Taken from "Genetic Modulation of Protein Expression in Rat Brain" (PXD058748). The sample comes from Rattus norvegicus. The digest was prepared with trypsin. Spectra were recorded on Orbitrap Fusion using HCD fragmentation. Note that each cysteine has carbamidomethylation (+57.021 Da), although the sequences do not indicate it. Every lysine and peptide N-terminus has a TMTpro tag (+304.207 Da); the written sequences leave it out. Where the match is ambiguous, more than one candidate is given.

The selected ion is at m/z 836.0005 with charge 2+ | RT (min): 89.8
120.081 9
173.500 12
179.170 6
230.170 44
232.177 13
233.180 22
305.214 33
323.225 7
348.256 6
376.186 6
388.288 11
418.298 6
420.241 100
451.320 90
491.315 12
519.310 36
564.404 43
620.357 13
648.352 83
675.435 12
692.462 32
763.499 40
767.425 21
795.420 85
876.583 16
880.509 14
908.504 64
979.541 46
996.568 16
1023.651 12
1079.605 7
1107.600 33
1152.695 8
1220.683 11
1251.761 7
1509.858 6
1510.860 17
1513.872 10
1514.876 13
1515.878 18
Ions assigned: 120.081 imm(F); 305.214 intact tag; 376.186 internal VEF; 420.241 b1; 451.320 y1; 491.315 a2; 519.310 b2; 564.404 y2; 620.357 a3; 648.352 b3; 675.435 y3-NH3; 692.462 y3; 763.499 y4; 767.425 a4; 795.420 b4; 876.583 y5; 880.509 a5; 908.504 b5; 979.541 b6; 1023.651 y6; 1079.605 a7; 1107.600 b7; 1152.695 y7; 1220.683 b8; 1251.761 y8
Best hit: DVEFLAQLK (99%)
Mods: only the fixed ones
Elemental formula: C65[13C]14H129N13[15N]4O21
Calculated mass: 1669.9900 Da
Share of listed intensity explained: 80%
Bond coverage: 8 of 8
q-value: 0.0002
Residues the ladder does not order: none